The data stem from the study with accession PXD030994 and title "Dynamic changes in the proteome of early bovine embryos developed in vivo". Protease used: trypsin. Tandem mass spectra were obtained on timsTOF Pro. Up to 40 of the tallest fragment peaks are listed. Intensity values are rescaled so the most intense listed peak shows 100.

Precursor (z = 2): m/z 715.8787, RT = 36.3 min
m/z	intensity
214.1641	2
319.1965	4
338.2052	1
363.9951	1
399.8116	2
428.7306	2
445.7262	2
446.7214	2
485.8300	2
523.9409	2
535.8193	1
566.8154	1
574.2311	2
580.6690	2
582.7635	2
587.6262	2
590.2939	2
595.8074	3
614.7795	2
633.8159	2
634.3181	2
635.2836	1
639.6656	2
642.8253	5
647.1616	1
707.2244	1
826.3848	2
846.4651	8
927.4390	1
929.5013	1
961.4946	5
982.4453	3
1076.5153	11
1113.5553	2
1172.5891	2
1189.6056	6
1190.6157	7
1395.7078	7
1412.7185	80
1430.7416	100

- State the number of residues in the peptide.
  Residues: 12.

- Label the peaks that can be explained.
  y3 = 319.1965, y7 = 846.4651, y8 = 961.4946, y9 = 1076.5153, y10 = 1189.6056, b11²⁺ = 642.8253, y10-NH3 = 1172.5891, b3-NH3 = 338.2052, b8-NH3 = 982.4453, b11-H2O²⁺ = 633.8159, b11-NH3²⁺ = 634.3181, parent = 1430.7416, y10 M+1 = 1190.6157

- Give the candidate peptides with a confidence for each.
  QLLDDEERLTAK
Estimated confidence: 99%

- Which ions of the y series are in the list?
  y3, y7, y8, y9 and y10.

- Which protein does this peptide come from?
  Extended synaptotagmin-1 (ESYT1, A0AAF6DMB5), residues 111 to 122.

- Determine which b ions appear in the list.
  b11.

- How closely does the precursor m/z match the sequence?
  The expected m/z is 715.8779, making the error +1.1 ppm.